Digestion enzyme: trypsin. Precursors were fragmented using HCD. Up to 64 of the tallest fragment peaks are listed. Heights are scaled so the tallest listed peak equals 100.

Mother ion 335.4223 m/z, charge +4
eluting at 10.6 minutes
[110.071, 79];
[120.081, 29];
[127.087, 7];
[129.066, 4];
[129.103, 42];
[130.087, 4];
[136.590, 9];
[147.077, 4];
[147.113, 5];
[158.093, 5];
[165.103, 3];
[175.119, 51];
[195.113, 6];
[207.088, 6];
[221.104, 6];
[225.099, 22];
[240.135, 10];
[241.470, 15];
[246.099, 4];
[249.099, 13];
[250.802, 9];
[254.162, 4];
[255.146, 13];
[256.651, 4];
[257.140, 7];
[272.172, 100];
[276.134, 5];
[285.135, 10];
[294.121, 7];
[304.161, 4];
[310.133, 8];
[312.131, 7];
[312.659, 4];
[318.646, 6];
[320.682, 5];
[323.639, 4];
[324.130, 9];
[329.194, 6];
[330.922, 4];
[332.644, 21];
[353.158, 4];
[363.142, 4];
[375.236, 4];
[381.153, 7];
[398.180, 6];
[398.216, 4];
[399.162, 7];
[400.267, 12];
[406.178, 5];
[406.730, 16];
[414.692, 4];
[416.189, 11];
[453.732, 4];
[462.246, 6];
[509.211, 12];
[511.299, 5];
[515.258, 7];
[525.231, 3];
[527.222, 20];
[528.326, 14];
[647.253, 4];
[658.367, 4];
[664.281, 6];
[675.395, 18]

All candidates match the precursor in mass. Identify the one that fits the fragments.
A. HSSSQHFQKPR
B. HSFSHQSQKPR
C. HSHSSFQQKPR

Result: A, HSSSQHFQKPR. b and y ions matched to peaks: 14 for A, 7 for B and 7 for C.

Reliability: 0.99
Annotation: y1 175.12, y2 272.17, y2++ 136.59, y3 400.27, y4 528.33, y5 675.40, y6++ 406.73, b2 225.10, b3 312.13, b4 399.16, b5 527.22, b6 664.28, b6++ 332.64, b7++ 406.18, y1-NH3 158.09, y2-H2O 254.16, y2-NH3 255.15, y4-NH3 511.30, y5-NH3 658.37, y6-NH3++ 398.22, y7-NH3++ 462.25, b2-H2O 207.09, b3-H2O 294.12, b4-H2O 381.15, b5-H2O 509.21, b6-NH3 647.25, b6-H2O++ 323.64, b6-NH3++ 324.13, precursor-H2O++++ 330.92, internal HF-CO 257.14, internal FQ 276.13, internal HF 285.14, internal SQH 353.16, H immonium 110.07, F immonium 120.08